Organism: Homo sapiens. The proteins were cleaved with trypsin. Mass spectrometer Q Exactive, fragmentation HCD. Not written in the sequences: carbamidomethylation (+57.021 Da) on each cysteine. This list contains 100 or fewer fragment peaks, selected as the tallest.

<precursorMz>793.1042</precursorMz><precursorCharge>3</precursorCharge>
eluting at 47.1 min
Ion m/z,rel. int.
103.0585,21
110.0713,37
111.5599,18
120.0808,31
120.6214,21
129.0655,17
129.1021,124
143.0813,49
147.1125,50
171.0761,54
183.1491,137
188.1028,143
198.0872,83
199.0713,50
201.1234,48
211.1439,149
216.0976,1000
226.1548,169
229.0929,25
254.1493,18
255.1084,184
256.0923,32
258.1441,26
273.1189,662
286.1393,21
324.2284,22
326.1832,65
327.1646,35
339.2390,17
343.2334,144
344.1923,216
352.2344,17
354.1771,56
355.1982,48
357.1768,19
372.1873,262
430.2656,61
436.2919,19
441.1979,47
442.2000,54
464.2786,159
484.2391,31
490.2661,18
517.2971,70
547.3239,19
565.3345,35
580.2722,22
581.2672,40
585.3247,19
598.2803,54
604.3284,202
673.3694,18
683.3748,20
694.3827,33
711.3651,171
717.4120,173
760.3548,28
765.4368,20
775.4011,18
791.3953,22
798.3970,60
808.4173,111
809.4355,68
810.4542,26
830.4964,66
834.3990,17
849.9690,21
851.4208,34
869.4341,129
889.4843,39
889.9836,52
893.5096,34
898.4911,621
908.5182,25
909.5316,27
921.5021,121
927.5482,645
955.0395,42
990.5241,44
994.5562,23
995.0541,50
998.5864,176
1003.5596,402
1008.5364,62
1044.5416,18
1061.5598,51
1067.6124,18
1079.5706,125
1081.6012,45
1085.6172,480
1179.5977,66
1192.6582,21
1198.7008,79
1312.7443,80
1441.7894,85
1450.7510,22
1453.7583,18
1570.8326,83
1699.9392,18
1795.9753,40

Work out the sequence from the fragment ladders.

Precursor (3+) at m/z 793.1042: neutral mass 2376.291 Da.

y ions in order from the C-terminus, measured from water plus a proton (19.018):
y1 147.1125: +128.0947 = K
y3 343.2334: +196.1209 = maybe P + V; order not shown
y4 430.2656: +87.0322 = S
y5 517.2971: +87.0315 = S
y6 604.3284: +87.0313 = S
y7 717.4120: +113.0836 = L/I
y8 830.4964: +113.0844 = L/I
y9 927.5482: +97.0518 = P
y10 998.5864: +71.0382 = A
y11 1085.6172: +87.0308 = S
y12 1198.7008: +113.0836 = L/I
y13 1312.7443: +114.0435 = N
y14 1441.7894: +129.0451 = E
y15 1570.8326: +129.0432 = E
y17 1795.9753: +225.1427 = maybe K + P; order not shown
Remainder from the last y ion to MH+: 581.32 = an unread stretch

b series (read from the N-terminus; start 1.007, a proton):
b2 216.0976: +215.0903 = maybe N + T, or Q + S; order not shown
b3 273.1189: +57.0213 = G
b4 372.1873: +99.0684 = V
b 1179.5977: +807.4104 = an unread stretch
b 1450.7510: +271.1533 = an unread stretch

Given the precursor mass, the b ion at 372.1873 and the y ion at 1795.9753 break bonds that are 210.14 apart: maybe L/I + P; order not shown

These steps get as far as (215.0903 Da)GV(210.14 Da)(225.1427 Da)EENLSAPLLSSS(196.1209 Da)K, leaving the gaps open. Each L may be isoleucine.

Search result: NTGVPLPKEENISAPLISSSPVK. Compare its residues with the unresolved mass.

- NT: calculated 215.091, observed 215.0903
- PL: calculated 210.137, observed 210.14
- PK: calculated 225.148, observed 225.1427
- PV: calculated 196.121, observed 196.1209
Calculated mass 2376.290 Da; observed 2376.291 Da.

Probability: 99%
What each peak is:
129.1021 → y(1)-H2O
147.1125 → y(1)
183.1491 → PL-CO internal
188.1028 → a(2)
198.0872 → b(2)-H2O
199.0713 → b(2)-NH3
201.1234 → IS internal
211.1439 → PL internal
216.0976 → b(2)
226.1548 → PK internal
254.1493 → GVP internal
255.1084 → b(3)-H2O
256.0923 → b(3)-NH3
258.1441 → KE internal
273.1189 → b(3)
324.2284 → PLI internal
339.2390 → LPK internal
343.2334 → y(3)
344.1923 → a(4)
354.1771 → b(4)-H2O
355.1982 → PKE internal
357.1768 → ENI internal
372.1873 → b(4)
430.2656 → y(4)
436.2919 → PLPK internal
464.2786 → y(9)²⁺
484.2391 → PKEE internal
517.2971 → y(5)
565.3345 → PLPKE internal
585.3247 → PLISSS internal
598.2803 → PKEEN internal
604.3284 → y(6)
711.3651 → PKEENI internal
717.4120 → y(7)
830.4964 → y(8)
849.9690 → y(16)²⁺
889.4843 → y(17)-H2O²⁺
889.9836 → y(17)-NH3²⁺
898.4911 → y(17)²⁺
909.5316 → y(9)-H2O
927.5482 → y(9)
955.0395 → y(18)²⁺
994.5562 → y(19)-H2O²⁺
995.0541 → y(19)-NH3²⁺
998.5864 → y(10)
1003.5596 → y(19)²⁺
1067.6124 → y(11)-H2O
1081.6012 → y(21)²⁺
1085.6172 → y(11)
1179.5977 → b(11)
1198.7008 → y(12)
1312.7443 → y(13)
1441.7894 → y(14)
1450.7510 → b(14)
1570.8326 → y(15)
1795.9753 → y(17)